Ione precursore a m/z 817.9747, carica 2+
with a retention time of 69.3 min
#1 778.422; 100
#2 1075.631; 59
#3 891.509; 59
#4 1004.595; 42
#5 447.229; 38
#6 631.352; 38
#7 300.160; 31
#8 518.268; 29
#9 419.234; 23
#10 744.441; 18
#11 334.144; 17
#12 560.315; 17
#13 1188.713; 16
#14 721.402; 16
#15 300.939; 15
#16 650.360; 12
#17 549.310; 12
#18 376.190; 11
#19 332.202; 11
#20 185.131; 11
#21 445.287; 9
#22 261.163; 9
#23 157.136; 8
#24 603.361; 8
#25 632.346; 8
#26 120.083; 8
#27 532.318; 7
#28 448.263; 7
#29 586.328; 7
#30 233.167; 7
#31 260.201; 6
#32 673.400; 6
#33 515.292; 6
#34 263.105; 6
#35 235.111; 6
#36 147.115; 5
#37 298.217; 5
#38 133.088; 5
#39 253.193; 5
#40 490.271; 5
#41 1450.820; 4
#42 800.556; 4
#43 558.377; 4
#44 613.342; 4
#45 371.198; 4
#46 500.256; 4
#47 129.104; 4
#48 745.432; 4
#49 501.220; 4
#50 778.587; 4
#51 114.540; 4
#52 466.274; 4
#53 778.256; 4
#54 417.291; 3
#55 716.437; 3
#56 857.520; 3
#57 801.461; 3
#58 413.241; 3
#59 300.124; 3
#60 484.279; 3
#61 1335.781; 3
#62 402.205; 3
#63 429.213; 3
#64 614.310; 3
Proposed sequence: IADFLALIGATTGMLK - high
Elemental formula: C75H127N17O21S | Explained intensity: 82% | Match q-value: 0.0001 | Organism: Carnobacterium divergens | Precursor neutral mass: 1633.935 Da | Order not shown by the fragments: I1-A2, G13-M14
Annotation: 120.083 (immonium F) | 129.104 (y1-18) | 147.115 (y1) | 157.136 (a2) | 185.131 (b2) | 233.167 (int(FL-28)) | 235.111 (int(DF-28)) | 260.201 (y2) | 261.163 (int(FL)) | 263.105 (int(DF)) | 298.217 (int(LAL)) | 300.160 (b3) | 332.202 (int(FLA)) | 334.144 (int(ADF)) | 376.190 (int(DFL)) | 419.234 (a4) | 429.213 (b4-18) | 445.287 (int(FLAL)) | 447.229 (b4) | 448.263 (y4) | 532.318 (a5) | 549.310 (y5) | 560.315 (b5) | 603.361 (a6) | 613.342 (b6-18) | 631.352 (b6) | 632.346 (y6-18) | 650.360 (y6) | 721.402 (y7) | 744.441 (b7) | 778.422 (y8) | 857.520 (b8) | 891.509 (y9) | 1004.595 (y10) | 1075.631 (y11) | 1188.713 (y12) | 1335.781 (y13) | 1450.820 (y14)

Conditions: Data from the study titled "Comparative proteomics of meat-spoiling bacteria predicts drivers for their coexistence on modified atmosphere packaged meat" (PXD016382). Experimental condition: material: bacterial cells; medium: meat simulation medium; time: exponential growth phase. Cleavage enzyme: trypsin. The instrument was Q Exactive HF-X, and the fragmentation method was HCD.